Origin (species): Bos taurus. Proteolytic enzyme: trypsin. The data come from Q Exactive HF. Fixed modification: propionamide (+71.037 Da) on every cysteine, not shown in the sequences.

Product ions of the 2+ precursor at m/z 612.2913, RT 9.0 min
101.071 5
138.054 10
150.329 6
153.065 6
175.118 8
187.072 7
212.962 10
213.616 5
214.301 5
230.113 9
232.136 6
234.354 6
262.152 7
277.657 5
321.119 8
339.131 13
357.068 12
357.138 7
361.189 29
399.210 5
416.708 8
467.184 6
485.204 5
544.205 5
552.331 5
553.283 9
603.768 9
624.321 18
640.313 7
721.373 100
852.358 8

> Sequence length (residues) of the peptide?
The peptide is 11 residues long.

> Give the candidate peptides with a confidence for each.
EGSTQPPQHSR (0.99)

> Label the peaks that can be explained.
101.071 Imm-Q, 175.118 y1, 187.072 b2, 230.113 internal TQ, 262.152 y2, 357.138 b4-18, 361.189 y6^2, 399.210 y3, 416.708 y7-17^2, 485.204 b5-18, 624.321 y5, 721.373 y6

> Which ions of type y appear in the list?
y1, y2, y3, y5 and y6.

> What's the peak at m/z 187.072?
You are looking at b2 at m/z 187.072, which corresponds to the first 2 residues (EG), charge 1+.

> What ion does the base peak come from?
The annotation at m/z 721.373 is y6, which stands for the last 6 residues (PPQHSR), charge 1+.

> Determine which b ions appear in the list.
b2.